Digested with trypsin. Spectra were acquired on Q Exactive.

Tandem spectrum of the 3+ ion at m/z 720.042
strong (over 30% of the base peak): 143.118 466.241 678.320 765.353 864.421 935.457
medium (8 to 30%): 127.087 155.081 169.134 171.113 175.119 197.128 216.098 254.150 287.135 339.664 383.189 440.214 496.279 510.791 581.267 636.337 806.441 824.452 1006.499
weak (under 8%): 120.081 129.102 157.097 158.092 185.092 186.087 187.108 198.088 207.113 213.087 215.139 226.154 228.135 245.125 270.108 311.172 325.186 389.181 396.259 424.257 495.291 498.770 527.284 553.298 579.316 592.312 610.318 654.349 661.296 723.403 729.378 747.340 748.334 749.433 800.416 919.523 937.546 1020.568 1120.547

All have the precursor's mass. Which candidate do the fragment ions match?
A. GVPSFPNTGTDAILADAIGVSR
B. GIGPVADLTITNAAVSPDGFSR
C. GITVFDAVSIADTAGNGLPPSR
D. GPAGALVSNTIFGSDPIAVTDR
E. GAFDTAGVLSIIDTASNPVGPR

Answer: B
Counting the matched b and y ions gives 3 for A, 18 for B, 2 for C, 2 for D and 1 for E.

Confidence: 0.99
Fragment assignments:
120.081 → immonium F
127.087 → int(GP-CO)
143.118 → a2
155.081 → int(GP)
157.097 → int(SP-CO)
158.092 → y1-NH3
169.134 → int(PV-CO)
171.113 → b2
175.119 → y1
185.092 → int(SP)
186.087 → int(NA)
187.108 → int(VS)
197.128 → int(PV)
198.088 → int(TN-H2O)
213.087 → int(PD)
215.139 → int(LT)
216.098 → int(TN)
228.135 → b3
245.125 → y2-NH3
254.150 → int(GPV)
270.108 → int(PDG)
287.135 → int(TNA)
325.186 → b4
339.664 → y6²⁺
383.189 → int(PVAD)
396.259 → a5
424.257 → b5
466.241 → y4
495.291 → b6
496.279 → int(PVADL)
581.267 → y5
592.312 → b7-H2O
610.318 → b7
661.296 → y6-NH3
678.320 → y6
723.403 → b8
747.340 → y7-H2O
765.353 → y7
806.441 → b9-H2O
824.452 → b9
864.421 → y8
919.523 → b10-H2O
935.457 → y9
1006.499 → y10
1020.568 → b11-H2O
1120.547 → y11